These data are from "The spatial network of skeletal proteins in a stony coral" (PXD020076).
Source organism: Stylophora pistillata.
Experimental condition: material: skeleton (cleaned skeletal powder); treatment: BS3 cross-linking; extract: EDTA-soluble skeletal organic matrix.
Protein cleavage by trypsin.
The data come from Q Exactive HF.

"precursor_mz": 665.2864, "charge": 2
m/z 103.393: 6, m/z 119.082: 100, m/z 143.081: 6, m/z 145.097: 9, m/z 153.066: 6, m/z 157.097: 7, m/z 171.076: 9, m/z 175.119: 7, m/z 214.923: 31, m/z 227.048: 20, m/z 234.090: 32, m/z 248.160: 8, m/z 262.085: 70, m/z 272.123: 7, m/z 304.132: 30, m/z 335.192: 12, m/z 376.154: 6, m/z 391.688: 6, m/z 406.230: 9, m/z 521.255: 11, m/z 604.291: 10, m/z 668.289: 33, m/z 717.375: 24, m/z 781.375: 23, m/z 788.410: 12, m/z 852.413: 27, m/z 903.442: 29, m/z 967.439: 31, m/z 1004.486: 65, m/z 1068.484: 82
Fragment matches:
248.160,y2
335.192,y3
406.230,y4
521.255,y5
668.289,y6
781.375,y7
852.413,y8
967.439,y9
1068.484,y10
262.085,b2
604.291,y6-CH4SO
717.375,y7-CH4SO
788.410,y8-CH4SO
903.442,y9-CH4SO
1004.486,y10-CH4SO
234.090,a2
376.154,int(LM(+15.99)D)
Matches:
1. TC(+57.02)TDALM(+15.99)DASTK | 99%
Modified residues: carbamidomethylation on C2 and oxidation on M7 | Share of listed intensity explained: 66% | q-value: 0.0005 | Protein's organism: Stylophora pistillata